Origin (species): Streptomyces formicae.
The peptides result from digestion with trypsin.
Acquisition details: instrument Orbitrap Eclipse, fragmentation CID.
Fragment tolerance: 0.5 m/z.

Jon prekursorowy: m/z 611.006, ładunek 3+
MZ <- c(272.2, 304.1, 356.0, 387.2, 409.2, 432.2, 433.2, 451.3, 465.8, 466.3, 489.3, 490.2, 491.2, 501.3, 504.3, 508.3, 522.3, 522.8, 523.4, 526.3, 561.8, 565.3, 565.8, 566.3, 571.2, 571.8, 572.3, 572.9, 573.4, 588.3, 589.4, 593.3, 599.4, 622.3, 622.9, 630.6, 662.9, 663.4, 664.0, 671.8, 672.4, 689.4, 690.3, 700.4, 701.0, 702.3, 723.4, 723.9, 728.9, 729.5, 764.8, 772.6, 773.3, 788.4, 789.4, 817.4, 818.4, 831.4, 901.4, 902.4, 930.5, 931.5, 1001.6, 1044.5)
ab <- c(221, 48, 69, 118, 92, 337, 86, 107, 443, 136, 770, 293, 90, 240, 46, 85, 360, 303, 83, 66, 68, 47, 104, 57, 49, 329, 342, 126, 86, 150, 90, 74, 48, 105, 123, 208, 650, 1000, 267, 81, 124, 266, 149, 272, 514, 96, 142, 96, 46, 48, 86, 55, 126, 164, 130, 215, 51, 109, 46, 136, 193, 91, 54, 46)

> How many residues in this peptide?
14 residues in total.

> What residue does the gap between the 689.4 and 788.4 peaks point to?
The gap amounts to 99.0; the matching residue is valine (V) at residue mass 99.1.

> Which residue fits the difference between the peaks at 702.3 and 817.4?
The two peaks differ by 115.1; this matches aspartate (D), residue mass 115.0.

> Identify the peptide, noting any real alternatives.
{"[TMTpro]-WPNDLLVTVGGAER": "99%"}

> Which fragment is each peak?
y5 at 489.3; b9-H2O 2+ at 662.9; b5 2+ at 465.8; b6 2+ at 522.3; y4 at 432.2; b7 2+ at 571.8; y5 isotope at 490.2; b10 2+ at 700.4; y7 at 689.4; b4 at 817.4; b5 at 930.5; y8 at 788.4; y6 or b2 at 588.3; y7 isotope at 690.3; y9 2+ at 451.3; y12 2+ or b8 2+ at 622.3; b3 at 702.3; b5 isotope at 931.5; y4 isotope at 433.2; y10 2+ at 508.3; b9 2+ at 671.8; b4 isotope at 818.4; y2 at 304.1; y11 2+ at 565.3; b11 2+ at 728.9; y9 at 901.4